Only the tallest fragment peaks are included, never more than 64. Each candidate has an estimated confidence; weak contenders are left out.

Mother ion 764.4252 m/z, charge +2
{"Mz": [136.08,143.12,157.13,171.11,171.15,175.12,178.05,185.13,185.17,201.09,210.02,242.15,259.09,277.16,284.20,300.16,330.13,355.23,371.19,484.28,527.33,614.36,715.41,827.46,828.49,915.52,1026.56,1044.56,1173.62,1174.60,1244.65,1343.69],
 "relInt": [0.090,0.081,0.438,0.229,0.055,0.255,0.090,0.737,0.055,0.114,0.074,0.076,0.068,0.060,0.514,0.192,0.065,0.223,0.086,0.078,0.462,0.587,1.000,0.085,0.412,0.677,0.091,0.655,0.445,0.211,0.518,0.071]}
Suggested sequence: AIVAEESLTSPALAR 99%
PTMs: none; Elemental formula: C66H114N18O23; Precursor error: +3.5 ppm; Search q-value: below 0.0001; From protein: TetR family transcriptional regulator (RAM_17575, A0A9R0NWN9); Protein positions: 126-140; Observed mass: 1526.836 Da
Marked peaks: 143.12 [internal-VA-CO]; 157.13 [a2]; 171.11 [internal-VA]; 175.12 [y1]; 185.13 [b2]; 201.09 [internal-AE]; 259.09 [internal-EE]; 284.20 [b3]; 300.16 [internal-VAE]; 330.13 [internal-AEE]; 355.23 [b4]; 484.28 [b5]; 527.33 [y5]; 614.36 [y6]; 715.41 [y7]; 828.49 [y8]; 915.52 [y9]; 1026.56 [y10-H2O]; 1044.56 [y10]; 1173.62 [y11]; 1244.65 [y12]

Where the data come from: Sample: Amycolatopsis mediterranei S699. Experimental condition: material: cells. Proteins were proteolysed with trypsin. Spectrometer: Q Exactive.